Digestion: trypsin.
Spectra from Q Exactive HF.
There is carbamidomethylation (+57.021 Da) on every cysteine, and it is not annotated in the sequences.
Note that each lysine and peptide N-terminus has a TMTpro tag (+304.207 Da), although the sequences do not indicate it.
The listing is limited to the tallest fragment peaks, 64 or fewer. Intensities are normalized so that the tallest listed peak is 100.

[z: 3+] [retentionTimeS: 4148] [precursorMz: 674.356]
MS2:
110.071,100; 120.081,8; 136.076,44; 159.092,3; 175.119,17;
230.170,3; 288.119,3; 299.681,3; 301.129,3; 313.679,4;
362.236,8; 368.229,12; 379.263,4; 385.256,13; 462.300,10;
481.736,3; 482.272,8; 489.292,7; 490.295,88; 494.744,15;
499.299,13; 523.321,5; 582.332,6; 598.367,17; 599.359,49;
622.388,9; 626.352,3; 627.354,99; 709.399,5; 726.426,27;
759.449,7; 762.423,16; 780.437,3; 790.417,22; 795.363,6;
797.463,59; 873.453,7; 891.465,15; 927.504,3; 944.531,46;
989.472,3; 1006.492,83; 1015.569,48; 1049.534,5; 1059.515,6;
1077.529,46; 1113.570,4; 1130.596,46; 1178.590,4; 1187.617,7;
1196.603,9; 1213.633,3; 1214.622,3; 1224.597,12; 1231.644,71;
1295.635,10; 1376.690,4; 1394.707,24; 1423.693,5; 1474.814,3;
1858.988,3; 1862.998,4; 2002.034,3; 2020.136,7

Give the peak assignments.
m/z 110.071: imm. H
m/z 627.354: b3
m/z 490.295: b2
m/z 1006.492: b6
m/z 1231.644: y11
m/z 797.463: y7
m/z 599.359: a3
m/z 1015.569: y9
m/z 1130.596: y10
m/z 1077.529: b7
m/z 944.531: y8
m/z 136.076: imm. Y
m/z 726.426: y6
m/z 1394.707: y12
m/z 790.417: b4
m/z 175.119: y1
m/z 598.367: y5
m/z 762.423: a4
m/z 891.465: b5
m/z 494.744: b6-H2O++
m/z 385.256: y3
m/z 499.299: y4
m/z 368.229: y3-NH3
m/z 1224.597: b8
m/z 462.300: a2
m/z 1295.635: b9
m/z 1196.603: a8
m/z 482.272: y4-NH3
m/z 362.236: b1
m/z 120.081: imm. F
m/z 873.453: b5-H2O
m/z 1059.515: b7-H2O
m/z 1049.534: a7
m/z 1423.693: b10
m/z 709.399: y6-NH3
m/z 1376.690: y12-H2O
m/z 1113.570: y10-NH3
m/z 780.437: y7-NH3
m/z 301.129: int HY
m/z 989.472: b6-NH3
m/z 1214.622: y11-NH3
m/z 1213.633: y11-H2O
m/z 927.504: y8-NH3
m/z 288.119: int TDA

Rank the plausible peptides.
GQHYTDAFAQVNPLR (confidence 0.99)

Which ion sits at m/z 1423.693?
The ion b10 accounts for m/z 1423.693: the first 10 residues (GQHYTDAFAQ), charge 1+.

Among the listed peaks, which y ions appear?
y1, y3, y4, y5, y6, y7, y8, y9, y10, y11 and y12.